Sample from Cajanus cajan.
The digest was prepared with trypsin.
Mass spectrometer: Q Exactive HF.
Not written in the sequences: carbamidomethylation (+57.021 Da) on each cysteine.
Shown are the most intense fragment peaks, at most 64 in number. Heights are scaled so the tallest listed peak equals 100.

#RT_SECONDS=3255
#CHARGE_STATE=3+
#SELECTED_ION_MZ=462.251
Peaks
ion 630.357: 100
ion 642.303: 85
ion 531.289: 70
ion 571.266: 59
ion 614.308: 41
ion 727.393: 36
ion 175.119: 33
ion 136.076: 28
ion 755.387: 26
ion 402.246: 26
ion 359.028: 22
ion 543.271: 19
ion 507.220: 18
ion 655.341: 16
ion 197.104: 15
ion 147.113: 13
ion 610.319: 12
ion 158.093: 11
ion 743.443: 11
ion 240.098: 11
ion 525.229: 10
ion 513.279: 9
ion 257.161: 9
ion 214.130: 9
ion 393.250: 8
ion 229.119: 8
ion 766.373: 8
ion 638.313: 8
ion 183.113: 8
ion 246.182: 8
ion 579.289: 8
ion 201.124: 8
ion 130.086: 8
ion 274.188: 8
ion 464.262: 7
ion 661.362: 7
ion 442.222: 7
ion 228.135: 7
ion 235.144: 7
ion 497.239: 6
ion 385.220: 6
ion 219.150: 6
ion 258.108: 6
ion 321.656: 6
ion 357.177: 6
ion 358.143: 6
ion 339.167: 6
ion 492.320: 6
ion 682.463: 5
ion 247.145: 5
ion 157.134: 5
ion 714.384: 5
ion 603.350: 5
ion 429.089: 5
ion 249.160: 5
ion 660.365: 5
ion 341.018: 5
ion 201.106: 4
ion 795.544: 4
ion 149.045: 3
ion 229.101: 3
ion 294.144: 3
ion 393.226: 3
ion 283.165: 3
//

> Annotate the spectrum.
630.357 = y5 | 642.303 = b6 | 531.289 = y4 | 571.266 = b5 | 614.308 = a6 | 727.393 = a7 | 175.119 = y1 | 755.387 = b7 | 402.246 = y3 | 543.271 = a5 | 197.104 = b2-NH3 | 158.093 = y1-NH3 | 743.443 = y6 | 240.098 = int(EQ-H2O) | 513.279 = y4-H2O | 257.161 = y2-NH3 | 214.130 = b2 | 229.119 = int(VE) | 201.124 = int(VE-CO) | 274.188 = y2 | 442.222 = b4 | 228.135 = int(QV) | 385.220 = y3-NH3 | 258.108 = int(EQ) | 321.656 = b6(2+) | 357.177 = int(VEQ) | 358.143 = int(PME) | 339.167 = int(VEQ-H2O) | 201.106 = int(PM-CO) | 229.101 = int(PM)

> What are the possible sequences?
GRPMEAIVEQVR
Estimated probability: 0.99

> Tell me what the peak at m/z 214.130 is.
Ion: b2. m/z: 214.130. Corresponds to the first 2 residues (GR), charge 1+.

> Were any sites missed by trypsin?
There are none.

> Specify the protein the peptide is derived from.
Ribonuclease (KK1_029284, A0A151S2J5), residues 185 to 196.